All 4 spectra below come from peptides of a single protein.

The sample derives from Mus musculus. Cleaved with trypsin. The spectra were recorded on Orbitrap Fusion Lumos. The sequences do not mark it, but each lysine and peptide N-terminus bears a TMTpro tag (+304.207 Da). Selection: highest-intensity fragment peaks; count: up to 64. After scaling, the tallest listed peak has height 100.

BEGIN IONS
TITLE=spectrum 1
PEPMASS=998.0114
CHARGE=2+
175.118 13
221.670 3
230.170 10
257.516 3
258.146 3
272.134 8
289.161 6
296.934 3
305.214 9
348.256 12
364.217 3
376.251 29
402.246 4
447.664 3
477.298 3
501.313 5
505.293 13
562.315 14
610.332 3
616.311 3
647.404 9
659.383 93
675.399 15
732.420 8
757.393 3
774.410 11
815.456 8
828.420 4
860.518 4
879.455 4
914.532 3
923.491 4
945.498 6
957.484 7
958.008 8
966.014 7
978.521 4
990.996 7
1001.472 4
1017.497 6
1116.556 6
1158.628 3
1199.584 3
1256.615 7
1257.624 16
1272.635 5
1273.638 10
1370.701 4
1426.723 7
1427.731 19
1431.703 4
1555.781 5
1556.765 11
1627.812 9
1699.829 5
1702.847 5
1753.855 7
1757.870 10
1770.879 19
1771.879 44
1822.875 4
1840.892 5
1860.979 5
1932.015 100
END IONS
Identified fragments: 175.12 (y1); 258.15 (int(GTV)); 272.13 (y2-NH3); 289.16 (y2); 305.21 (intact tag); 348.26 (a1); 376.25 (b1); 402.25 (y3); 477.30 (a2); 501.31 (y4); 505.29 (b2); 562.32 (b3); 647.40 (a4); 659.38 (y6); 675.40 (b4); 732.42 (b5); 774.41 (y7); 815.46 (b6-CH4SO); 879.46 (b6); 914.53 (b7-CH4SO); 966.01 (precursor-CH4SO^2); 978.52 (b7); 1017.50 (y9); 1116.56 (y10); 1256.62 (y12-CH4SO); 1272.64 (b10-CH4SO); 1426.72 (y14-CH4SO)
Best hit: AEGLGM(ox)VNEDGTVINR (near certain, 99%)

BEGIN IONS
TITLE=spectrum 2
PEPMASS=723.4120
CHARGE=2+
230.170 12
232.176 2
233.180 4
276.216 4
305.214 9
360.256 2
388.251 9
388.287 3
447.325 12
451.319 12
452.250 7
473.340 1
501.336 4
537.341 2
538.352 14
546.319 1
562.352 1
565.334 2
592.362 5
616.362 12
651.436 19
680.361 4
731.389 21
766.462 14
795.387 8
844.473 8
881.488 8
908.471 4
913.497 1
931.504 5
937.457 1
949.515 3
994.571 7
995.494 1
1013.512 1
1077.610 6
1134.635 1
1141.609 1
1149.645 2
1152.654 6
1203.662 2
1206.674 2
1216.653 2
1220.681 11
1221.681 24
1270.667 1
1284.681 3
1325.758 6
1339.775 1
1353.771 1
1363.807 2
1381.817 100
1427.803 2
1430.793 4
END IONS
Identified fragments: 305.21 (intact tag); 451.32 (y1); 452.25 (b1); 501.34 (b2-CH4SO); 537.34 (a2); 538.35 (y2); 565.33 (b2); 616.36 (b3-CH4SO); 651.44 (y3); 680.36 (b3); 731.39 (b4-CH4SO); 766.46 (y4); 795.39 (b4); 844.47 (b5-CH4SO); 881.49 (y5); 908.47 (b5); 931.50 (b6-CH4SO); 994.57 (y6); 995.49 (b6)
Best hit: M(ox)IDDLSK (near certain, 99%)

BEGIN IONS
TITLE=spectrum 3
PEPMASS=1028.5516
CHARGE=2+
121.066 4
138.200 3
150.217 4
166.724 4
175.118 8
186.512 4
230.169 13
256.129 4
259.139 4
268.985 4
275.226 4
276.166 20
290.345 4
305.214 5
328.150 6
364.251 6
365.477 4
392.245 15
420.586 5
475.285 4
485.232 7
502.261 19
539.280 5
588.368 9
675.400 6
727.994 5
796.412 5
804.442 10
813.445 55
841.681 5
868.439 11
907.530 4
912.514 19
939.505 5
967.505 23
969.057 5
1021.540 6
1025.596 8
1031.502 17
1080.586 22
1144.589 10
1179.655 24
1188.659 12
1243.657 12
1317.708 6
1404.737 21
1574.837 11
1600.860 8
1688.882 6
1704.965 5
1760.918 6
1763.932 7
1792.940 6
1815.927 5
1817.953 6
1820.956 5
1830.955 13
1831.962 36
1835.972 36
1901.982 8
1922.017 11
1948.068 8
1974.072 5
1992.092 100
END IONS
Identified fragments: 175.12 (y1); 259.14 (y2-NH3); 276.17 (y2); 305.21 (intact tag); 328.15 (int(TPE)); 364.25 (a1); 392.25 (b1); 475.29 (b2-CH4SO); 485.23 (y4-NH3); 502.26 (y4); 539.28 (b2); 588.37 (b3-CH4SO); 675.40 (b4-CH4SO); 796.41 (y7-NH3); 804.44 (b5-CH4SO); 813.45 (y7); 868.44 (b5); 912.51 (y8); 967.51 (b6-CH4SO); 1025.60 (y9); 1031.50 (b6); 1080.59 (b7-CH4SO); 1144.59 (b7); 1179.66 (b8-CH4SO); 1188.66 (y10); 1243.66 (b8); 1317.71 (y11); 1404.74 (y12); 1600.86 (y14-CH4SO)
Best hit: SM(ox)LSEYIVPLTPETR (near certain, 99%)

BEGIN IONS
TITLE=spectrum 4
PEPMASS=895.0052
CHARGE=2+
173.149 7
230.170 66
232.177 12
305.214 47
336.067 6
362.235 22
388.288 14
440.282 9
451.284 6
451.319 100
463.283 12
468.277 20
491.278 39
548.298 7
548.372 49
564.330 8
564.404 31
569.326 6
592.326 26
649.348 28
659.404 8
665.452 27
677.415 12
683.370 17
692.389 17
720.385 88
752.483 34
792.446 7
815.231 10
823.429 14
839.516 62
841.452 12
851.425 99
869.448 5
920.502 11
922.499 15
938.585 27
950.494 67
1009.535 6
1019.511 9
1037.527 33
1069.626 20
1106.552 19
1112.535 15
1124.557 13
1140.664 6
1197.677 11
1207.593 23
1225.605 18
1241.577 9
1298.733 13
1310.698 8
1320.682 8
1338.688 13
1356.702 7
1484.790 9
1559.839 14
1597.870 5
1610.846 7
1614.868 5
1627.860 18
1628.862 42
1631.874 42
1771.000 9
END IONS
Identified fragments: 305.21 (intact tag); 362.24 (b1); 451.32 (y1); 463.28 (a2); 491.28 (b2); 564.33 (a3); 564.40 (y2); 592.33 (b3); 649.35 (b4); 665.45 (y3); 692.39 (a5); 720.39 (b5); 752.48 (y4); 823.43 (a6); 839.52 (y5); 851.43 (b6); 922.50 (a7); 938.59 (y6); 950.49 (b7); 1009.54 (a8); 1019.51 (b8-H2O); 1037.53 (b8); 1069.63 (y7); 1106.55 (b9-H2O); 1124.56 (b9); 1140.66 (y8); 1197.68 (y9); 1207.59 (b10-H2O); 1225.61 (b10); 1298.73 (y10); 1310.70 (a11); 1320.68 (b11-H2O); 1338.69 (b11)
Best hit: GETGAMVSSTLK (near certain, 99%)

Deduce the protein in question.
Ryanodine receptor 1 (Ryr1, E9PZQ0).